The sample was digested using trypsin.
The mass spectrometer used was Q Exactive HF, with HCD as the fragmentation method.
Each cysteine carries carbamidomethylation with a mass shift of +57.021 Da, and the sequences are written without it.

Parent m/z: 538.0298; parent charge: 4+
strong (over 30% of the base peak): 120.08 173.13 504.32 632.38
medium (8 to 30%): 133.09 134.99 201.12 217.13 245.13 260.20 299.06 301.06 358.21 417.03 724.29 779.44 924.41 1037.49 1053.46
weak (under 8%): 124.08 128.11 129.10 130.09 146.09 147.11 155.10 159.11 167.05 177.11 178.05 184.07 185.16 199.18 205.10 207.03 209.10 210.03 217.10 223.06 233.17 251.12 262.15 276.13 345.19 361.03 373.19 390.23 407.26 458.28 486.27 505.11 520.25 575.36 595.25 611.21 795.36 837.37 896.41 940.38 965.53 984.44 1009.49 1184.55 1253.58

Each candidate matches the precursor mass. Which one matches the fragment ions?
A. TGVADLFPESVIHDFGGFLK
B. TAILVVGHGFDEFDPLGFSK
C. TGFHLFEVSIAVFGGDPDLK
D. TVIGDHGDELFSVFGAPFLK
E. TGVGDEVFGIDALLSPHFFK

D, TVIGDHGDELFSVFGAPFLK. Counting the matched b and y ions gives 4 for A, 2 for B, 2 for C, 14 for D and 1 for E.

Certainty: confident
Annotation: 120.08 is immonium F | 129.10 is y1-H2O | 130.09 is y1-NH3 | 147.11 is y1 | 173.13 is a2 | 201.12 is b2 | 205.10 is int(FG) | 217.13 is int(PF-CO) | 245.13 is int(PF) | 260.20 is y2 | 276.13 is int(FGA) | 358.21 is int(PFL) | 373.19 is int(FGAP) | 390.23 is y7++ | 407.26 is y3 | 504.32 is y4 | 575.36 is y5 | 632.38 is y6 | 779.44 is y7 | 795.36 is b8 | 896.41 is a9 | 924.41 is b9 | 965.53 is y9 | 1009.49 is a10 | 1037.49 is b10 | 1184.55 is b11 | 1253.58 is b12-H2O